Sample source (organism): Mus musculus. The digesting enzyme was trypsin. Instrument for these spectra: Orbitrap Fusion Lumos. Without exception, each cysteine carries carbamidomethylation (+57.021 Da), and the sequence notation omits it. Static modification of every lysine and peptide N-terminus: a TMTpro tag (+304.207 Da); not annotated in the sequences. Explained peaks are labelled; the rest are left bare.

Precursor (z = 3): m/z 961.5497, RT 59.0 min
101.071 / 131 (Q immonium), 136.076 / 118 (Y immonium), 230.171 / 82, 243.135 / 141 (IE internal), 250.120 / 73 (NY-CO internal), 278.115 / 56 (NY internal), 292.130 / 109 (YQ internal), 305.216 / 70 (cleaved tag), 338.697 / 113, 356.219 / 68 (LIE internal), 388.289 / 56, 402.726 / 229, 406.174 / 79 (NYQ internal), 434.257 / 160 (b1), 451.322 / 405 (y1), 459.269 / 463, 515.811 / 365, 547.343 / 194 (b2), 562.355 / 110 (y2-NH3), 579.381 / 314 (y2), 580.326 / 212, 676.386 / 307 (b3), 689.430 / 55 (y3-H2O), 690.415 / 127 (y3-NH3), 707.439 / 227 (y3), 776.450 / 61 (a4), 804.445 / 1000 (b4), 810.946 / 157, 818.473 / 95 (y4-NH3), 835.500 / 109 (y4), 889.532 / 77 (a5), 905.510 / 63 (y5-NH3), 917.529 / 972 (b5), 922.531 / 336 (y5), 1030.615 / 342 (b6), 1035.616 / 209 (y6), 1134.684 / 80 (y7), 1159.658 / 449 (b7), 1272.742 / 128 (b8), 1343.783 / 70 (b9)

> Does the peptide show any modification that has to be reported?
None.

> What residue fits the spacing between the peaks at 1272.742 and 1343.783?
Gap: 71.041 | Match: alanine (A) | Residue mass: 71.037

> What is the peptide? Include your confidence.
EIEQLIELANYQVLSQQQK
Confidence: almost certain, 99%